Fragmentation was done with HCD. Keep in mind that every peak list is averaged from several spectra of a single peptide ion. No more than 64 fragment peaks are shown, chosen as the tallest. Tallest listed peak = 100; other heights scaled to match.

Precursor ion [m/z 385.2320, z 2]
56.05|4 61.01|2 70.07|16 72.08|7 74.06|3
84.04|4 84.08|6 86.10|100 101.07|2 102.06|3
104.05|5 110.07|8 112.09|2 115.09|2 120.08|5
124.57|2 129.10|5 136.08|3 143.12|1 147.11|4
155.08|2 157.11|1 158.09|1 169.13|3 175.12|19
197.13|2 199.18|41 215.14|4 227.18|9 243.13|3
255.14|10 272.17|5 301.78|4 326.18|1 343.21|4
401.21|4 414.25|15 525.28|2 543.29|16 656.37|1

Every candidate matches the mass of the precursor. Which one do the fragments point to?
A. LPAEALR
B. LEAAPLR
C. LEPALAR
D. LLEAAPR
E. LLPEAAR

Answer: D (LLEAAPR). b and y ions matched in the spectrum: 2 for A, 3 for B, 3 for C, 7 for D and 4 for E.

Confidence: confident
Annotation:
immonium L/I: 86.10
a2: 199.18
y1: 175.12
y5: 543.29
immonium P: 70.07
y4: 414.25
y2-NH3: 255.14
b2: 227.18
y2: 272.17
immonium E-H2O: 84.04
y3: 343.21
internal LE-CO: 215.14
immonium E: 102.06
internal LE: 243.13
y5-H2O: 525.28
immonium R-NH3: 112.09
y1-NH3: 158.09
y6: 656.37
y3-NH3: 326.18
y1-H2O: 157.11